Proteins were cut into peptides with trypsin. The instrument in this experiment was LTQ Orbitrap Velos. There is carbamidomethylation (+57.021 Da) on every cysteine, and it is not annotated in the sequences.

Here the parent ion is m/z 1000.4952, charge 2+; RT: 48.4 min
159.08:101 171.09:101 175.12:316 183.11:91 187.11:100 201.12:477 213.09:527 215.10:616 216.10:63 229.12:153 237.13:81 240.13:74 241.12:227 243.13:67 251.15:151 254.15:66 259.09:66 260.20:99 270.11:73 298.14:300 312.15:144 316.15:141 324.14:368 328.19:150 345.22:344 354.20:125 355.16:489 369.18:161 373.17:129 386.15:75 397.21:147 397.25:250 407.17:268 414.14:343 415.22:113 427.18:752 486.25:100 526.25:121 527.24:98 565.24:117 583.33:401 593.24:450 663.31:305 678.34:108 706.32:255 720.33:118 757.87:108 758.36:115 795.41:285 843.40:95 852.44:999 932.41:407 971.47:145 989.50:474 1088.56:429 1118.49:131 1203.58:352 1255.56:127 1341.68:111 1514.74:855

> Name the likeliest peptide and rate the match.
1. VDISAPDVDVHGPDWHLK (99%)

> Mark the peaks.
852.44: y7, 1514.74: y13, 427.18: internal-PDVD, 215.10: b2, 989.50: y8, 1088.56: y9, 583.33: y4, 1203.58: y10, 663.31: internal-PDVDVH, 298.14: internal-DIS-H2O, 795.41: y6, 407.17: internal-HGPD, 397.25: y3, 328.19: b3, 397.21: b4-H2O, 971.47: y8-H2O, 312.15: internal-PDV, 316.15: internal-DIS, 526.25: internal-PDVDV, 758.36: y13^2 iso1, 415.22: b4, 757.87: y13^2, 187.11: a2, 486.25: b5, 260.20: y2, 270.11: internal-GPD

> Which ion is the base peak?
m/z 852.44 is due to y7, that is, the last 7 residues (GPDWHLK), charge 1+.

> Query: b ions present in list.
b2, b3, b4 and b5.